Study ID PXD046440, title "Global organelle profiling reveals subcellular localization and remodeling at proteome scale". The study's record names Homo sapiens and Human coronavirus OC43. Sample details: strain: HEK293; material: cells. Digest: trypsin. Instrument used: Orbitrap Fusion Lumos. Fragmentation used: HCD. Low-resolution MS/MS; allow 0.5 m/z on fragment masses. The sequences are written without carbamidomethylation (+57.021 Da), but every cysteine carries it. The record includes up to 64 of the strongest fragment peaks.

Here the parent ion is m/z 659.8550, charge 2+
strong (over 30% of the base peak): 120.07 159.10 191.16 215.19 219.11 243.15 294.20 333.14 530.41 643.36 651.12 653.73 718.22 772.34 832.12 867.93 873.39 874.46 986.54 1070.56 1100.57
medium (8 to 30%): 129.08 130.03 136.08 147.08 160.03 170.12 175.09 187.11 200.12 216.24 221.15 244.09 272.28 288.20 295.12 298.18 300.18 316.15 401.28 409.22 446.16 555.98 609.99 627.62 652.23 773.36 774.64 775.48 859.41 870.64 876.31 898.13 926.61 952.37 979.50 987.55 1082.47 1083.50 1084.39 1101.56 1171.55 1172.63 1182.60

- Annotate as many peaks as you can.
  - y1, 175.09
- y2, 288.20
- y3, 401.28
- y4, 530.41
- y5, 643.36
- y6, 772.34
- y7, 873.39
- y8, 986.54
- y9, 1100.57
- y10, 1171.55
- b2, 219.11
- b3, 333.14
- b4, 446.16
- b3-NH3, 316.15
- a1, 120.07
- a2, 191.16
- precursor-H2O(2+), 651.12
- y6 iso1, 773.36
- y7 iso1, 874.46
- y8 iso1, 987.55
- y9 iso1, 1101.56
- y10 iso1, 1172.63

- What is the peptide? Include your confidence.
  * M[+15.9949]ANLTELELIR: confident, 99%